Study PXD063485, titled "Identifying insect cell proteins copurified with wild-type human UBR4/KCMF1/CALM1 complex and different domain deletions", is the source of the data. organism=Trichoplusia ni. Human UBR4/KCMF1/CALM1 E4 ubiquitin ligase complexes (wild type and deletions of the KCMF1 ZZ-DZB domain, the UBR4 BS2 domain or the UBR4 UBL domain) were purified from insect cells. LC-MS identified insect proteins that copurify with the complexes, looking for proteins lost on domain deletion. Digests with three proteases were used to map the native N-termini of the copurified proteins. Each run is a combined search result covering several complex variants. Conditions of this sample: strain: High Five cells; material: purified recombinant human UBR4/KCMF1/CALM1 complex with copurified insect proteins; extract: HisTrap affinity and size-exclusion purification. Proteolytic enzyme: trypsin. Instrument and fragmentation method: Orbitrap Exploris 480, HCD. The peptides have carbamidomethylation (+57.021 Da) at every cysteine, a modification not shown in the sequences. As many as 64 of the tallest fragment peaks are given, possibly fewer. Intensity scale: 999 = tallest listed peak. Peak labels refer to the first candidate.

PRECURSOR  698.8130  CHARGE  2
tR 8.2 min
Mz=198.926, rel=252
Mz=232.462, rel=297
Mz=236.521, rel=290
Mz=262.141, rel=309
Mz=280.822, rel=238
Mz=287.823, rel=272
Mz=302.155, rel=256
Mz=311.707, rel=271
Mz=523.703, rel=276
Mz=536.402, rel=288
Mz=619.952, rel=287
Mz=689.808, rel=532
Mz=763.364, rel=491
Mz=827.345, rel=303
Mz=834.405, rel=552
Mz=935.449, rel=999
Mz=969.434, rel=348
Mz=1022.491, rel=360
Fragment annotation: {"y2": 262.141, "precursor-H2O^2": 689.808, "y7": 763.364, "y8": 834.405, "y9": 935.449, "y10": 1022.491}
Best match: EGTSSTAGNSKDDK
Confidence in the match: probable
Modified residues: none
Formula: C53H89N17O27
Monoisotopic mass: 1395.6114 Da
Intensity explained: 49%
Cleavages seen: 5 of 13
Taxon: Trichoplusia ni
Observed mass: 1395.611 Da
Residues the ladder does not order: E1-S4, G8-D12, D13-K14